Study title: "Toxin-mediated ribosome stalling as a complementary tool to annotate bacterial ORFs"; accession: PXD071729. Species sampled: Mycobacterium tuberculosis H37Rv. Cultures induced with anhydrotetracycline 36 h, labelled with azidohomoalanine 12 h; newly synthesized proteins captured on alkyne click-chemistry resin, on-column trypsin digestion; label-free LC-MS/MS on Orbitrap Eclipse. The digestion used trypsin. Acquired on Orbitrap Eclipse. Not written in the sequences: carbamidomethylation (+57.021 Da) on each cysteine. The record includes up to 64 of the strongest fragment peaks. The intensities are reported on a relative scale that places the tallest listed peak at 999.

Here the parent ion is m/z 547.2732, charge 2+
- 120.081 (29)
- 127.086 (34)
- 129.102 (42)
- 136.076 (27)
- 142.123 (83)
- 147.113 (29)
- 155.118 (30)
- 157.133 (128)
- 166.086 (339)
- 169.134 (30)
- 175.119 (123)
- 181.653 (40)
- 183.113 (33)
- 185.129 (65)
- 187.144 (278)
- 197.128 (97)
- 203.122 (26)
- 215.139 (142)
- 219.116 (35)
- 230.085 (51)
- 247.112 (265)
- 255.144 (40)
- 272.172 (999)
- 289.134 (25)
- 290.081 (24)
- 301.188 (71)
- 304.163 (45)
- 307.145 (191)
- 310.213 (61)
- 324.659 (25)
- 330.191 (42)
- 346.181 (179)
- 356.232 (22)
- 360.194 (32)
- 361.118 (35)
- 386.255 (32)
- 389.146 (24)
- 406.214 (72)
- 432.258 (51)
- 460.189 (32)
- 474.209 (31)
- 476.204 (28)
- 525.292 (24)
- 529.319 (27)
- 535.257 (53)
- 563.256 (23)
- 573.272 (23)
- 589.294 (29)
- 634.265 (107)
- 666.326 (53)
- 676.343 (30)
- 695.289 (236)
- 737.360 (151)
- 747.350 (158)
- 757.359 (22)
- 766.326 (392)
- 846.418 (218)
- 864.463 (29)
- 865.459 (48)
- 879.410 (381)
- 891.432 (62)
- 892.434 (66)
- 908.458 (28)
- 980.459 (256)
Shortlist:
#1 ITLACEVCK - confident, 99%
Molecular formula: C45H80N12O15S2
Calculated monoisotopic mass: 1092.5308 Da
Mass error: +1.0 ppm
Intensity explained: 36%
Bond coverage: 8 of 8
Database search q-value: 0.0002
Protein: Large ribosomal subunit protein bL33B (rpmG2, P9WH95)
Location: 11-19
Measured neutral mass: 1092.532 Da
Fragment annotation: 147.113 y1, 307.145 y2, 406.214 y3, 535.257 y4, 695.289 y5, 766.326 y6, 879.410 y7, 980.459 y8, 215.139 b2, 129.102 y1-H2O, 289.134 y2-H2O, 197.128 b2-H2O, 310.213 b3-H2O, 187.144 a2, 361.118 int(ACE), 460.189 int(ACEV)
Probably mixed in: VM[+15.9949]VICSDPR (2+), giving 175.119 y1, 247.112 b2, 272.172 y2, 346.181 b3, 634.265 y5, 747.350 y6, 846.418 y7